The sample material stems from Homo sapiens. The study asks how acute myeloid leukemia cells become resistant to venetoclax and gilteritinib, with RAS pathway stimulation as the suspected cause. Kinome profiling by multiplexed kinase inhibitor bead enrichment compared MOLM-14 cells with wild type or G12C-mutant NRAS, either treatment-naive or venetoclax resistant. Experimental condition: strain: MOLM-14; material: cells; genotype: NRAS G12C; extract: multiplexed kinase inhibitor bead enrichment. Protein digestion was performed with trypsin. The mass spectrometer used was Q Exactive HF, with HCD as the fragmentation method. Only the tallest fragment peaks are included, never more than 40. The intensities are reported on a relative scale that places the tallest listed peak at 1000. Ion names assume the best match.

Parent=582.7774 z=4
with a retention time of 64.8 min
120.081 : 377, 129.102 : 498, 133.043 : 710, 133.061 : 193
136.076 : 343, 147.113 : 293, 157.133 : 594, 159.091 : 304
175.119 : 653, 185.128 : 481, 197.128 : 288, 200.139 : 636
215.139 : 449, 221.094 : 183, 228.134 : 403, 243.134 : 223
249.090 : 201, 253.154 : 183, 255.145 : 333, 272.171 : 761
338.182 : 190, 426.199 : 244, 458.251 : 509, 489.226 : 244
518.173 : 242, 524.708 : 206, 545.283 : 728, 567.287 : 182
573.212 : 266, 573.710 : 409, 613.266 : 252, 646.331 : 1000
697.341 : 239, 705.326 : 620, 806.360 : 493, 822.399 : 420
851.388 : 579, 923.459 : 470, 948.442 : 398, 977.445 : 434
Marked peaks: 175.12 (y(1)) | 272.17 (y(2)) | 458.25 (y(3)) | 545.28 (y(4)) | 646.33 (y(5)) | 806.36 (y(6)) | 948.44 (y(16)^2) | 185.13 (b(2)) | 705.33 (b(13)^2) | 255.15 (y(2)-17) | 157.13 (a(2)) | 221.09 (internal M[Oxidation]T-28) | 249.09 (internal M[Oxidation]T) | 133.04 (immonium C(cam)) | 159.09 (immonium W)
Matches:
#1 LAM[Oxidation]TPTERPHGSDIC[Carbamidomethyl]TSWPR, probable
Calculated monoisotopic mass: 2327.0787 Da | Matched intensity: 49% | Cleavages seen: 9 of 19 | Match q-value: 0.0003 | Source protein: Serine/threonine-protein kinase Nek9 (NEK9, Q8TD19)